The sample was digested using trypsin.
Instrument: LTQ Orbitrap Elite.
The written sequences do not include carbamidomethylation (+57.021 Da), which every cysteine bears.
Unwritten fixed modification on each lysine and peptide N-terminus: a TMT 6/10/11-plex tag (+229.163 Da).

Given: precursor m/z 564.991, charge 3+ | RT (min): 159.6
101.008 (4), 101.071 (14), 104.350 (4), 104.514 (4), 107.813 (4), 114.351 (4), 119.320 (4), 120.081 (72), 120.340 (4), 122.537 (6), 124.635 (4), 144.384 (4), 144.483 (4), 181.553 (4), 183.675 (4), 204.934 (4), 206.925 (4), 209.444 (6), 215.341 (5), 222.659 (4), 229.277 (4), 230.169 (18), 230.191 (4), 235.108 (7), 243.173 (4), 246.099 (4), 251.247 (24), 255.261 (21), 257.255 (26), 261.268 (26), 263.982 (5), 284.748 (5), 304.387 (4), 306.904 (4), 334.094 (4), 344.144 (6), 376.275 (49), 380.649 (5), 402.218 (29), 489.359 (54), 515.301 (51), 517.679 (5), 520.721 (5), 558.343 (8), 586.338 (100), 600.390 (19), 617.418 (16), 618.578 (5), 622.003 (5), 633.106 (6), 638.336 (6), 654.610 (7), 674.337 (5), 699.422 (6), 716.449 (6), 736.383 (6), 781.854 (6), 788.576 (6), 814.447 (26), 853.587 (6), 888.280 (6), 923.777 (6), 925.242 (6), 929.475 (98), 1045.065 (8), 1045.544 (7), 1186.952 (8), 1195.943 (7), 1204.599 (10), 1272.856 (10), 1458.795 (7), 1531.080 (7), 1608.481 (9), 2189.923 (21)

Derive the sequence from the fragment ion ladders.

The precursor is at m/z 564.991, its charge is 3+, and its neutral mass is 1691.951 Da.

y series | from C-terminus | start H2O + H+ (19.018):
y1 376.275: +357.257 = K(+229.16)
y2 489.359: +113.084 = L/I
y3 617.418: +128.059 = Q
The whole peptide (MH+) lies 1075.54 above the last y ion, matching a gap that this step does not resolve

b ladder (N-terminus first), start = proton (1.007):
b2 402.218: +401.211 = maybe D + G, after taking off the terminal +229.16; order not shown
b3 515.301: +113.083 = L/I
b4 586.338: +71.037 = A
b5 699.422: +113.084 = L/I
b6 814.447: +115.025 = D
b7 929.475: +115.028 = D
b9 1204.599: +275.124 = maybe F + Q; order not shown
Spacing between the final b ion and MH+ minus water: 470.35 = maybe K(+229.16) + L/I; order not shown

From b 929.475, y 617.418 and the neutral mass: 147.07 = F

That gives <401.211>LALDDFQLK; these steps do not settle the rest. Each L may be isoleucine.

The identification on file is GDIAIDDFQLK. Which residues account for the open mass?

Gap 401.211 -> (+229.16)-GD (401.211)
Whole peptide: calculated 1691.950 Da, measured 1691.951.

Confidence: almost certain, 99%
What each peak is: 376.28 is y1 +K | 489.36 is y2 +L | 617.42 is y3 +Q | 402.22 is b2 +GD | 515.30 is b3 +I | 586.34 is b4 +A | 699.42 is b5 +I | 814.45 is b6 +D | 929.48 is b7 +D | 1204.60 is b9 +FQ | 600.39 is y3-NH3 | 558.34 is a4 | 344.14 is int. IDD | 101.07 is Q immonium | 120.08 is F immonium | 230.17 is cleaved tag